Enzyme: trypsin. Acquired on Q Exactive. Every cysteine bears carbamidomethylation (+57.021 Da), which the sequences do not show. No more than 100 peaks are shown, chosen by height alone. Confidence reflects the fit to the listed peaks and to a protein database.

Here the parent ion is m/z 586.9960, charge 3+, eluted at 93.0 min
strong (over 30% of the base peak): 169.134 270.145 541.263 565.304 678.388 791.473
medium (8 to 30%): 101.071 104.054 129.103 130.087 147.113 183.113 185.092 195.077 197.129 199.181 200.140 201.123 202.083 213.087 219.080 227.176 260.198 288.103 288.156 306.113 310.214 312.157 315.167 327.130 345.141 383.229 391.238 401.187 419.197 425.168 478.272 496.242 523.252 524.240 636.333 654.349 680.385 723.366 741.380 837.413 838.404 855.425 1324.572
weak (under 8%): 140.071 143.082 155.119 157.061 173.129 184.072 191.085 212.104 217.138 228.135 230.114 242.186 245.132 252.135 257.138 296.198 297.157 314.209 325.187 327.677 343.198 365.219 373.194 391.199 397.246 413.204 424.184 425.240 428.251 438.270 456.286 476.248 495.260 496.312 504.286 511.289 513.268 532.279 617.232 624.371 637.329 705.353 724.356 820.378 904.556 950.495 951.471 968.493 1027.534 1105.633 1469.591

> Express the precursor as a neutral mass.
Take the m/z, subtract 1.00728, multiply what remains by 3, and you get 1757.966 Da.

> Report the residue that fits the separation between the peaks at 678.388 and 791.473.
The observed gap, 113.085, agrees with the residue mass of leucine or isoleucine (L/I), 113.084.

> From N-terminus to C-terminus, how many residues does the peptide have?
16 residues.

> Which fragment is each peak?
y1 (147.11), y2 (260.20), y3 (391.24), y4 (478.27), y5 (565.30), y6 (678.39), y7 (791.47), y8 (904.56), y10 (1105.63), b2 (230.11), b3 (345.14), b5 (541.26), b6 (654.35), b7 (741.38), b8 (855.43), y1-H2O (129.10), y1-NH3 (130.09), y2-H2O (242.19), b2-H2O (212.10), b2-NH3 (213.09), b3-H2O (327.13), b4-H2O (424.18), b4-NH3 (425.17), b5-H2O (523.25), b5-NH3 (524.24), b6-H2O (636.33), b7-H2O (723.37), b7-NH3 (724.36), b8-H2O (837.41), b8-NH3 (838.40), b9-H2O (950.50), a1 (101.07), a5 (513.27), int(PV-CO) (169.13), int(LS-CO) (173.13), int(LS-H2O) (183.11), int(SN-H2O) (184.07), int(SM-CO) (191.09), int(PV) (197.13), int(LI-CO) (199.18), int(NL-CO) (200.14), int(LS) (201.12), int(SN) (202.08), int(ML-CO) (217.14), int(SM) (219.08), int(LI) (227.18), int(NL) (228.14), int(ML) (245.13), int(ISS-H2O) (270.15), int(SSM-H2O) (288.10), int(ISS) (288.16), int(IIS-H2O) (296.20), int(LSN-H2O) (297.16), int(SSM) (306.11), int(PVL) (310.21), int(DPV) (312.16), int(IIS) (314.21), int(LSN) (315.17), int(PVLS) (397.25), int(TDPV) (413.20), int(ISSM) (419.20), int(DPVL) (425.24), int(LSNL) (428.25), int(PVLSN) (511.29), int(PVLSNL) (624.37), imm. M (104.05)

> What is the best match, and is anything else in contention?
  QTDPVLSNLIISSMLK 99%

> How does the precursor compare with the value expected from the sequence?
The calculated m/z equals 586.9939; accordingly, the error equals +3.7 ppm.